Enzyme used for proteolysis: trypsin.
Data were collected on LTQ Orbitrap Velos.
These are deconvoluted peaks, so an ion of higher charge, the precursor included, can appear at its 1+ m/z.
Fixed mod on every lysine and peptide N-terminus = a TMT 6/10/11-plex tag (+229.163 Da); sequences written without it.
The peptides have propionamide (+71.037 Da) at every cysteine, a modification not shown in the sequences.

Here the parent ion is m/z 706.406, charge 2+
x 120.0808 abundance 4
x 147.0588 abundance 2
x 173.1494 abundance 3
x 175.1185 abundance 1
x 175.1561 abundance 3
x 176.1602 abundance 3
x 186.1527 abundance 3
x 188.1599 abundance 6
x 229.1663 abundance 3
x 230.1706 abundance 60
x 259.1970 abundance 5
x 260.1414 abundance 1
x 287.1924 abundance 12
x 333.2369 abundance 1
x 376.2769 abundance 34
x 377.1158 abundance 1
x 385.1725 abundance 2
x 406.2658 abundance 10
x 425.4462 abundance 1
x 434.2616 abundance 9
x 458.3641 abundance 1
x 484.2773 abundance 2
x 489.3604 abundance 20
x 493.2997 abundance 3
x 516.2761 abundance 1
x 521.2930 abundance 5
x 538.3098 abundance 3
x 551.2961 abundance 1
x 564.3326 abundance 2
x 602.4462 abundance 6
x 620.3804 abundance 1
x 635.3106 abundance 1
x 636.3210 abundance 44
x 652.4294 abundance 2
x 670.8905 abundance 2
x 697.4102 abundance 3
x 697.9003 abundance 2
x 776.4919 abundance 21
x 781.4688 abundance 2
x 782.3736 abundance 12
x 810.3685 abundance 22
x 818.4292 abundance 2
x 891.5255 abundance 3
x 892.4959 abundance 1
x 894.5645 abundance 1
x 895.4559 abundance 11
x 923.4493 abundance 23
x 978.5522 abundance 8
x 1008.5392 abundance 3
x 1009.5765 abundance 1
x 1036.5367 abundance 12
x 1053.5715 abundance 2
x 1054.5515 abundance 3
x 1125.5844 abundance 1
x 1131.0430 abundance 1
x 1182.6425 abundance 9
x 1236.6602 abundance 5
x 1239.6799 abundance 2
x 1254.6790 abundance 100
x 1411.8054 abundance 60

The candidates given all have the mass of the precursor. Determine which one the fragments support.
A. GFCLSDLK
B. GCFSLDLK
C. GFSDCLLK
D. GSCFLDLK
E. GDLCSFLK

GFSDCLLK, labeled C. Looking at matched b and y ions, we get 7 for A, 5 for B, 13 for C, 5 for D and 5 for E.

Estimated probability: 99%
Matched peaks: 230.17 [cleaved tag]; 1411.81 [precursor+]; 636.32 [b4+]; 376.28 [y1+]; 923.45 [b6+]; 810.37 [b5+]; 776.49 [y4+]; 489.36 [y2+]; 287.19 [b1+]; 1036.54 [b7+]; 782.37 [a5+]; 895.46 [a6+]; 406.27 [a2+]; 434.26 [b2+]; 978.55 [y6+]; 602.45 [y3+]; 521.29 [b3+]; 259.20 [a1+]; 120.08 [immonium F]; 891.53 [y5+]; 1008.54 [a7+]; 493.30 [a3+]; 697.90 [precursor-NH3++]; 377.12 [int. SDC]